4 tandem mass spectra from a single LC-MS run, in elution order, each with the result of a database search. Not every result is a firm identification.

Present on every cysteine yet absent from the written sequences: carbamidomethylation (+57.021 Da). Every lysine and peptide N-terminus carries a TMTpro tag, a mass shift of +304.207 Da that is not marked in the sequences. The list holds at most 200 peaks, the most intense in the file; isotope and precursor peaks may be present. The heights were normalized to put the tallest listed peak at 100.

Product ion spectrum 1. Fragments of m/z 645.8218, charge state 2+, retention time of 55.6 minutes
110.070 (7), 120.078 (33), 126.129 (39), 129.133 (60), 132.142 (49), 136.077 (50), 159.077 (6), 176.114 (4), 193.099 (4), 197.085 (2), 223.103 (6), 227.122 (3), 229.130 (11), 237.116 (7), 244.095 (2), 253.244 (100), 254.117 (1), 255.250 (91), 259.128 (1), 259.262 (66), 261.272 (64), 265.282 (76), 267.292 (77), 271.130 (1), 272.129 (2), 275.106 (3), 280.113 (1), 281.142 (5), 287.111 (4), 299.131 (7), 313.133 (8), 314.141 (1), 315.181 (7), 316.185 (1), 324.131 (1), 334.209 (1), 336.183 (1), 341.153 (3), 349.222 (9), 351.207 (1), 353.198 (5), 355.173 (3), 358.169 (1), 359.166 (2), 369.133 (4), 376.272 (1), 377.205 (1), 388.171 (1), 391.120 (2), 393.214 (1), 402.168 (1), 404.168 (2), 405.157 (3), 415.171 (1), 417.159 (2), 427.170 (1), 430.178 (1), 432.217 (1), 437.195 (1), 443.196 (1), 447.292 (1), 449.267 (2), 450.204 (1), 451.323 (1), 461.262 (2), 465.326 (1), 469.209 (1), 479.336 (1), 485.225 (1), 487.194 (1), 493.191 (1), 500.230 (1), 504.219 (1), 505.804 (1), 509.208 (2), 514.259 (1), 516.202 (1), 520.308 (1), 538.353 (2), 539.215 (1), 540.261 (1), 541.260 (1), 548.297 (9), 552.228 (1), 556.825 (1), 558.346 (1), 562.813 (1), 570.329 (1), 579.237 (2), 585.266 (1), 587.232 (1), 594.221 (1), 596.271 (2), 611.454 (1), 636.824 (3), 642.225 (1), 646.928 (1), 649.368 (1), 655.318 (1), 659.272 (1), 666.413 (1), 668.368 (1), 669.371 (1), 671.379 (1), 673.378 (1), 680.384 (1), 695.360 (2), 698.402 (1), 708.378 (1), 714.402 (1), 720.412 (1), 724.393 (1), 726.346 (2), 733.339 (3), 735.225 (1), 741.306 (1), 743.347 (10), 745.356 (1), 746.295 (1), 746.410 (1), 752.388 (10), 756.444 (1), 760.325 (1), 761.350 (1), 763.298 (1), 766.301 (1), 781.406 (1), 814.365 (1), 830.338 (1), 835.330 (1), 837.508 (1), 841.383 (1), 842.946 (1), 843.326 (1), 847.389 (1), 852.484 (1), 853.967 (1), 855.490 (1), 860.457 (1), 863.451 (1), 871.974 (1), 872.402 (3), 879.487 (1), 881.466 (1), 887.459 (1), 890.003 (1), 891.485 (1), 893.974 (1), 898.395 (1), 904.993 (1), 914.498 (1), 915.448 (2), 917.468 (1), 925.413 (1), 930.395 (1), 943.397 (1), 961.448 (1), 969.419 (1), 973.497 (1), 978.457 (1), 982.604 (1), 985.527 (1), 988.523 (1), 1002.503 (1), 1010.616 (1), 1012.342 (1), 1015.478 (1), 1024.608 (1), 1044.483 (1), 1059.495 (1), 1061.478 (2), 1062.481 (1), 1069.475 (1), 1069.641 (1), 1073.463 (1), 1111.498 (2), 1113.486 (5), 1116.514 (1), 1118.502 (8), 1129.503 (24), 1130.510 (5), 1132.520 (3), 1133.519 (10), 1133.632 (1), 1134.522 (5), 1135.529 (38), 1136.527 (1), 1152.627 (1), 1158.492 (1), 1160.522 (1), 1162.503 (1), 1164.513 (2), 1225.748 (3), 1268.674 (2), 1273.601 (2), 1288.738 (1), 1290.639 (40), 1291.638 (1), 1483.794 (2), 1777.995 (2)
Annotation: 596.271 -> y_5+ | 743.347 -> y_6+ +F | 872.402 -> y_7+ +E | 548.297 -> b_2+ +NE | 695.360 -> b_3+ +F | 752.388 -> b_4+ +G | 915.448 -> b_5+ +Y | 1116.514 -> b_7+ +SN | 272.129 -> y_2-NH3+ | 359.166 -> y_3-NH3+ | 520.308 -> a_2+ | 724.393 -> a_4+ | 887.459 -> a_5+ | 636.824 -> precursor-H2O++ | 1290.639 -> precursor+ | 120.078 -> imm. F | 136.077 -> imm. Y | 126.129 -> reporter ion | 129.133 -> reporter ion | 132.142 -> reporter ion | 1291.638 -> precursor+ iso1
Potential peptides:
#1 NEFGYSNR	75%
#2 anything else	25%
Precursor neutral mass: 1289.629 Da

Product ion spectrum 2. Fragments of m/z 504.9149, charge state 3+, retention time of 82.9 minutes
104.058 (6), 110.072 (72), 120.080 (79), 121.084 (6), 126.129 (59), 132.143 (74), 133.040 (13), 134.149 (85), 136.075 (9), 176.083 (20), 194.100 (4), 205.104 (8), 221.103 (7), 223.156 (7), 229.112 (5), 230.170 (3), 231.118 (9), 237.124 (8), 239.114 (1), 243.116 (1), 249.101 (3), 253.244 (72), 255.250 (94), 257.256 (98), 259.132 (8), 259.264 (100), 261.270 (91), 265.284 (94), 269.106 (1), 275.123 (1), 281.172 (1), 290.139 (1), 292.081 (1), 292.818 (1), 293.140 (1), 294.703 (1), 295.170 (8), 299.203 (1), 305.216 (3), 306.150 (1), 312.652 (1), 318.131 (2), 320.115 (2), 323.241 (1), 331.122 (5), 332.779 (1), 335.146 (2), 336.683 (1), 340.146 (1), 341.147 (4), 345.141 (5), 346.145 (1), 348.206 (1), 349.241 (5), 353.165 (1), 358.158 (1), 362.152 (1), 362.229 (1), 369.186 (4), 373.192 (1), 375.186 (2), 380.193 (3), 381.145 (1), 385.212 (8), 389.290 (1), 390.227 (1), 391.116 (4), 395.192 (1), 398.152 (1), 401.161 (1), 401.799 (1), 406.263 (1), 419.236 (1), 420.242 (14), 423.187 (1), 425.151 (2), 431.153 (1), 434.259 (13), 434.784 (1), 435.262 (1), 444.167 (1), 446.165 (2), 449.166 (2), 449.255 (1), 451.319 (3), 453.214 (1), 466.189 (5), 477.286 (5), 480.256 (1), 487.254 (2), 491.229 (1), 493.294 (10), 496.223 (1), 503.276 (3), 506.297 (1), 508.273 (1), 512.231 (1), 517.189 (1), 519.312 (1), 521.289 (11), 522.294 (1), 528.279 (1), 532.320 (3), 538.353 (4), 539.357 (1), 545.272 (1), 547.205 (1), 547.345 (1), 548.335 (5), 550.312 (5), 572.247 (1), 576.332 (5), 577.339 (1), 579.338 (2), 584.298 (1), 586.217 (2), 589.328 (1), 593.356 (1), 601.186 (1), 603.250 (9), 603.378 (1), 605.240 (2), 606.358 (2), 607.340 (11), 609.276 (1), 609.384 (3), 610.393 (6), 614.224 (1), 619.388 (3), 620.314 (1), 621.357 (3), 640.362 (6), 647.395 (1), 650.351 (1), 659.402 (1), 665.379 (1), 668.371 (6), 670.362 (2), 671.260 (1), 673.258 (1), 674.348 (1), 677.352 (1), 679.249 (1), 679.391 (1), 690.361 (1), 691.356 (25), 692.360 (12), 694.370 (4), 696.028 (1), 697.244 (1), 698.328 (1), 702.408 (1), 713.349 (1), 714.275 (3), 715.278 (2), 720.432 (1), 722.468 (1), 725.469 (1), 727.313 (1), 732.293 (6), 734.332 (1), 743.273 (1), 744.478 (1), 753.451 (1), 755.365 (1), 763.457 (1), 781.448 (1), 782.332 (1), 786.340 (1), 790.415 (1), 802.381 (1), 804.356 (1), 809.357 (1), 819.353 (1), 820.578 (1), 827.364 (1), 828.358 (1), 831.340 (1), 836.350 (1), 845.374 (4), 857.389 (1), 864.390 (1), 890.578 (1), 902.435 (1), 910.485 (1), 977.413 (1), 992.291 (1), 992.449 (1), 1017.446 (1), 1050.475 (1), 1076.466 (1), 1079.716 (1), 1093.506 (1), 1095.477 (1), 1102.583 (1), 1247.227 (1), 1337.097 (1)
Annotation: 335.146 -> y_2+ +CR | 466.189 -> y_3+ +M | 603.250 -> y_4+ +H | 732.293 -> y_5+ +E | 845.374 -> y_6+ +L | 423.187 -> y_6++ | 992.449 -> y_7+ +F | 1093.506 -> y_8+ +T | 420.242 -> b_1+ +D | 521.289 -> b_2+ +T | 781.448 -> b_4+ +FL | 910.485 -> b_5+ +E | 449.166 -> y_3-NH3+ | 586.217 -> y_4-NH3+ | 714.275 -> y_5-H2O+ | 827.364 -> y_6-H2O+ | 828.358 -> y_6-NH3+ | 1076.466 -> y_8-NH3+ | 503.276 -> b_2-H2O+ | 650.351 -> b_3-H2O+ | 493.294 -> a_2+ | 640.362 -> a_3+ | 753.451 -> a_4+ | 380.193 -> internal-LEH | 398.152 -> internal-EHM | 110.072 -> imm. H | 120.080 -> imm. F | 305.216 -> tag ion | 126.129 -> reporter ion | 132.143 -> reporter ion | 134.149 -> reporter ion | 121.084 -> imm. F iso1 | 522.294 -> b_2+ iso1 | 715.278 -> y_5-H2O+ iso1
Potential peptides:
#1 DTFLEHMCR	85%
#2 anything else	15%
Modifications: only the fixed ones
Precursor neutral mass: 1511.723 Da
Peptide ends: one end was not made by the enzyme

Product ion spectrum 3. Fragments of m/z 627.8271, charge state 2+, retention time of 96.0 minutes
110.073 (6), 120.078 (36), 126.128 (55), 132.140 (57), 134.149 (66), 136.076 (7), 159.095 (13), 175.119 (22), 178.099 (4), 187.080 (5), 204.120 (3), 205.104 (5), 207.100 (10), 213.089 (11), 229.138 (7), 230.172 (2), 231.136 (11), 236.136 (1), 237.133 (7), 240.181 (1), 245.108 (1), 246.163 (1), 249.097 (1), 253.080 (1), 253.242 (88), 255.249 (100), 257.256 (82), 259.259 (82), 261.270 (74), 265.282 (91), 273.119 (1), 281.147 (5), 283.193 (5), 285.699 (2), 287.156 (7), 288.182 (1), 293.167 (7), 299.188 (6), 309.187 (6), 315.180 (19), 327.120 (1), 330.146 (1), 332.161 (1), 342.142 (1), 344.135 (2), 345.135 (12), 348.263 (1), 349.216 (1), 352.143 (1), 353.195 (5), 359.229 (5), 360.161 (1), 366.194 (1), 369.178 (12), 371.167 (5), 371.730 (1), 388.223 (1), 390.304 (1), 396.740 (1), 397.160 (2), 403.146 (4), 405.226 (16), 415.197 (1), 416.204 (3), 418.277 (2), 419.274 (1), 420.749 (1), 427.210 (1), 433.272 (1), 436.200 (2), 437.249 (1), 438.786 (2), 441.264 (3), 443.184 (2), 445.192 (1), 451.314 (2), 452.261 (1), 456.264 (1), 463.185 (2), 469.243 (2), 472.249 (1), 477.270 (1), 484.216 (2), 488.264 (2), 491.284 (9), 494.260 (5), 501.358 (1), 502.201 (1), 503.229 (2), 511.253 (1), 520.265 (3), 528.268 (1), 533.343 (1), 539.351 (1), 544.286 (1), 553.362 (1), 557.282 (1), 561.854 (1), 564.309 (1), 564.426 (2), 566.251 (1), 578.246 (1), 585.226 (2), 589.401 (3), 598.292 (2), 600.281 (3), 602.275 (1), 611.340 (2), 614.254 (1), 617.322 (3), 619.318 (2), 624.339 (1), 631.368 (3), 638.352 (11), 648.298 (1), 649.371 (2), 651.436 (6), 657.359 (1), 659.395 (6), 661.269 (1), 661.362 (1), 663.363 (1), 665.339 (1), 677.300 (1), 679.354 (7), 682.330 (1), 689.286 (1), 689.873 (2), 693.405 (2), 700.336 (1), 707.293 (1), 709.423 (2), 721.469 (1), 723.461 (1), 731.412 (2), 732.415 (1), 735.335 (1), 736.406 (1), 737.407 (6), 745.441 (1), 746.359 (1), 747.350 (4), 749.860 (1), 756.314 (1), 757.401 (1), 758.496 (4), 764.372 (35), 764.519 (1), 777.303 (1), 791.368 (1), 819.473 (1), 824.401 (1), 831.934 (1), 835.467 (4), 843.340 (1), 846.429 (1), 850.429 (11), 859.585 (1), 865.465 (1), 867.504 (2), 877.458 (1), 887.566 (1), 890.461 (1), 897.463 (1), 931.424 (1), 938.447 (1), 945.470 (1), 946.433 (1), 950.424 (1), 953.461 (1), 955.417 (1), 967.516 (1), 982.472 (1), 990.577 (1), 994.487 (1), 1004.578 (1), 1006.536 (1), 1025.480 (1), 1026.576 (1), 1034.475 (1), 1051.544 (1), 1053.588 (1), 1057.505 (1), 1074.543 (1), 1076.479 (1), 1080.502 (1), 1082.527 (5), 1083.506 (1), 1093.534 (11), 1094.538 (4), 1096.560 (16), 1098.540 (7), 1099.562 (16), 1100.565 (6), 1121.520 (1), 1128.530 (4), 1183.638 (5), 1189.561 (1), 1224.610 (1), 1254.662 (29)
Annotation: 175.119 -> y_1+ +R | 405.226 -> y_3+ +MV | 520.265 -> y_4+ +D | 764.372 -> y_6+ +FP | 491.284 -> b_2+ +AD | 638.352 -> b_3+ +F | 850.429 -> b_5+ +PD | 503.229 -> y_4-NH3+ | 600.281 -> y_5-NH3+ | 746.359 -> y_6-H2O+ | 747.350 -> y_6-NH3+ | 348.263 -> a_1+ | 619.318 -> precursor-NH3++ | 120.078 -> imm. F | 126.128 -> reporter ion | 132.140 -> reporter ion | 134.149 -> reporter ion
Potential peptides:
#1 ADFPDMVR	40%
#2 anything else	60%
Precursor neutral mass: 1253.640 Da

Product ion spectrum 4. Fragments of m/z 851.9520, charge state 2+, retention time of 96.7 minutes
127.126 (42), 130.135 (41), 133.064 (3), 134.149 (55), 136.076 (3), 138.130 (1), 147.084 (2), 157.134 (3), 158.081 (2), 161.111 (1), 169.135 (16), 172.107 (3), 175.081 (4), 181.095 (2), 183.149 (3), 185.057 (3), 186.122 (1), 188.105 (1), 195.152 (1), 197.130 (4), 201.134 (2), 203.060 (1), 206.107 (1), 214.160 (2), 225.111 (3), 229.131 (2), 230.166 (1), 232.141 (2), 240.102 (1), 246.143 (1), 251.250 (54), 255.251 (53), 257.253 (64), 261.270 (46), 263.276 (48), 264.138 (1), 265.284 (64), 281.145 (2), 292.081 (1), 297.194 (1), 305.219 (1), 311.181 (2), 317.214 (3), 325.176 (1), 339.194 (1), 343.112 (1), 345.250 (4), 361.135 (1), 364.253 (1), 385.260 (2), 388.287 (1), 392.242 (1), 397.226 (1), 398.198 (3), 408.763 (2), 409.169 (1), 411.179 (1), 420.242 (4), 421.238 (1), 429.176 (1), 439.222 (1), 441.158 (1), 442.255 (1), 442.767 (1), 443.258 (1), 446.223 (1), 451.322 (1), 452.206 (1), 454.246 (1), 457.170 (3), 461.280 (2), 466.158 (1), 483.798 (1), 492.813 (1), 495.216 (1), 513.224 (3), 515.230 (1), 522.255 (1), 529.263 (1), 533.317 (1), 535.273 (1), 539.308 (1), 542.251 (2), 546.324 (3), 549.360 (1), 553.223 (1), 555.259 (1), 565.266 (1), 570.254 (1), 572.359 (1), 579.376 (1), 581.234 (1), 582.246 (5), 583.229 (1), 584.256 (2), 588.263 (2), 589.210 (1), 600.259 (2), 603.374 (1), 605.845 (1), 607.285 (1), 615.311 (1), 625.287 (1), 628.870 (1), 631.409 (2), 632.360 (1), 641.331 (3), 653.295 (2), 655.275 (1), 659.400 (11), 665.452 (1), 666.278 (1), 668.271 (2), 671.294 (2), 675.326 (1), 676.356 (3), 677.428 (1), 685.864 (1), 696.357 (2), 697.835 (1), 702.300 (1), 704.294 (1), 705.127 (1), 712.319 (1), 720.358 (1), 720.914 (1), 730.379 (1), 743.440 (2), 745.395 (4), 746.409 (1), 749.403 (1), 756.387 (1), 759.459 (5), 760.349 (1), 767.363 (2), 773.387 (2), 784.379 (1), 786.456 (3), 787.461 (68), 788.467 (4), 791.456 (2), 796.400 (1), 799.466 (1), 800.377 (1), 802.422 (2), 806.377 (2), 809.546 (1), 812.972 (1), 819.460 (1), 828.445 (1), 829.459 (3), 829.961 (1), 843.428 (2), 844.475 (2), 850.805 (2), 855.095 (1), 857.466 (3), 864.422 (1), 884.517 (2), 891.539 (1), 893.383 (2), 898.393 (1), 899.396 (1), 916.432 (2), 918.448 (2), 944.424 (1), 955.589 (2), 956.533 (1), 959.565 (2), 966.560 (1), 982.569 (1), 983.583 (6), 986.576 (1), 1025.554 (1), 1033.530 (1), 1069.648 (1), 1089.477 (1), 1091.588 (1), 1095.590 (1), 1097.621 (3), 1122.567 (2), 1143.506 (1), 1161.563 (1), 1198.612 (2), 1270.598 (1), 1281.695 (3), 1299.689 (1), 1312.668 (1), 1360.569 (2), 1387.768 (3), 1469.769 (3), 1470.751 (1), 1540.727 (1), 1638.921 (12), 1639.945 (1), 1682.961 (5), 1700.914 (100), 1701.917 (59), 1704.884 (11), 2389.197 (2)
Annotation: 246.143 -> y_2+ +LN | 916.432 -> y_9+ | 392.242 -> b_1+ +S | 546.324 -> b_3+ +GP | 659.400 -> b_4+ +L | 787.461 -> b_5+ +Q | 884.517 -> b_6+ +P | 983.583 -> b_7+ +V | 1097.621 -> b_8+ +N | 1299.689 -> b_10+ +SD | 588.263 -> y_6-H2O+ | 702.300 -> y_7-H2O+ | 966.560 -> b_7-NH3+ | 364.253 -> a_1+ | 631.409 -> a_4+ | 955.589 -> a_7+ | 843.428 -> precursor-NH3++ | 127.126 -> reporter ion | 130.135 -> reporter ion | 134.149 -> reporter ion | 788.467 -> b_5+ iso1
Potential peptides:
#1 SGPLQPVNSDSALN	45%
#2 anything else	55%
Precursor neutral mass: 1701.889 Da

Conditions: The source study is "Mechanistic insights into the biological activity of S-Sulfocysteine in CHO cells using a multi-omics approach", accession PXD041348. The biological material was derived from Cricetulus griseus. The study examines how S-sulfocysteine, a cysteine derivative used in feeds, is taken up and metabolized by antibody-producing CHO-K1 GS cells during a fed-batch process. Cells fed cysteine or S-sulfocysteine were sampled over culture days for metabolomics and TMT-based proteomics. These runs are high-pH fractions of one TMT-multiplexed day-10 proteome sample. Experimental condition: run type: fraction series; strain: CHO-K1 GS; material: cells; extract: tryptic peptides, high pH reversed-phase fraction; fraction: fraction 2. Proteins were subjected to digestion with trypsin. Recorded on timsTOF Pro.